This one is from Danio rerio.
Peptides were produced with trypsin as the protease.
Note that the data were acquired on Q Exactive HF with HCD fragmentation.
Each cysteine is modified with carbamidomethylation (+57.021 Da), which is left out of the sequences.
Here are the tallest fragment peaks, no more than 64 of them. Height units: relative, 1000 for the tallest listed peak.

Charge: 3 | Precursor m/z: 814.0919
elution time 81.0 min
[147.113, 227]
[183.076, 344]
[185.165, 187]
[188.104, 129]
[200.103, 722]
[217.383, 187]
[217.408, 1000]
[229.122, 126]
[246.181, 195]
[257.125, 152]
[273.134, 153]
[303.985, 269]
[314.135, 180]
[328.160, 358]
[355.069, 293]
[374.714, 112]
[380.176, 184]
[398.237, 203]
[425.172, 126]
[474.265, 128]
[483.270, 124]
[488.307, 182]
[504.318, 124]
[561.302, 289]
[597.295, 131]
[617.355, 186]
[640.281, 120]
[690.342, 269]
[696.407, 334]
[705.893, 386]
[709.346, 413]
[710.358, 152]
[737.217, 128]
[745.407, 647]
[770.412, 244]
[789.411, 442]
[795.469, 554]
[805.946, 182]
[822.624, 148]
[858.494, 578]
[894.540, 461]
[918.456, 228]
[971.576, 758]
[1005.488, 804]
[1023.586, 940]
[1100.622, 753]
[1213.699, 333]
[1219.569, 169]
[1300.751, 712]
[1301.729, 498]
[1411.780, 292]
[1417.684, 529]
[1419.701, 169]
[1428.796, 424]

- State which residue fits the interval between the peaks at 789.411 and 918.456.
  The residue matching the gap of 129.045 is glutamate (E), residue mass 129.043.

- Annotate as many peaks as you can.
  y4	474.265
y5	561.302
y6	690.342
y7	789.411
y8	918.456
y9	1005.488
y11	1219.569
y13	1417.684
y13²⁺	709.346
b6	696.407
b7	795.469
b7²⁺	398.237
b8	894.540
b9	1023.586
y4-NH3²⁺	229.122
PTD internal	314.135

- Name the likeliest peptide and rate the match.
  ERLPSIVVEPTDVSEVESGELR (prob. 0.99)
Further peaks fit a co-eluting peptide: AQQSLELIQEEIVK [z=2] - y1 147.113, b2 200.103, y2 246.181, b3 328.160, y4 488.307, y5 617.355, y6 745.407, y7 858.494, y8 971.576, y9 1100.622, y10 1213.699, y12 1428.796